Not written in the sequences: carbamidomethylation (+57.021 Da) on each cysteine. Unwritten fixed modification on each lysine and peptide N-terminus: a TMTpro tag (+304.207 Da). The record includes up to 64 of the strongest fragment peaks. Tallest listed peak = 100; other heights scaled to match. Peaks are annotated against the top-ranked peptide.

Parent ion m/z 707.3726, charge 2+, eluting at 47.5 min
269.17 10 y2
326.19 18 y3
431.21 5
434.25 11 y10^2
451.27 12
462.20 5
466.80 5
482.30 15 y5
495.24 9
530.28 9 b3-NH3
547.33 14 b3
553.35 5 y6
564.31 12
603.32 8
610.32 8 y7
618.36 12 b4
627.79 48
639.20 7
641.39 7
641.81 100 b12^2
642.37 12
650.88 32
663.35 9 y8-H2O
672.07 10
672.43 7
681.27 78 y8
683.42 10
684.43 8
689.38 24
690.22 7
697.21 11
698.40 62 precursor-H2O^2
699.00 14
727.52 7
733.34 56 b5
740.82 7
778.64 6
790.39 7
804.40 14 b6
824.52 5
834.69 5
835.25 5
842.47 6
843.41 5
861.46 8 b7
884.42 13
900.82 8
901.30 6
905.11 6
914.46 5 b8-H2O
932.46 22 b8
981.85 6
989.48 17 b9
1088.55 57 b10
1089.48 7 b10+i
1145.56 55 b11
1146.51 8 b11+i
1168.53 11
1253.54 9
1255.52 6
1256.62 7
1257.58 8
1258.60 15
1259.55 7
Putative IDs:
1. GANADAGAGVGHI (99%)
Modified residues: only the fixed ones
Calculated mass: 1412.7333 Da
Precursor error: -1.9 ppm
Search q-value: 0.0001
From protein: LrgA-associated membrane protein LrgB (KY5_2451c, A0A291Q6Y1)
Location: 526-538
Protein's organism: Streptomyces formicae

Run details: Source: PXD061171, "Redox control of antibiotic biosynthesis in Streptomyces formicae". Species: Streptomyces formicae. Conditions of this sample: material: whole-cell biomass; medium: SFM agar; time: 5 days growth. The proteins underwent trypsin digestion. Instrument used: Orbitrap Eclipse. Fragmentation used: CID. Fragments were measured at unit resolution, so match them within 0.5 m/z.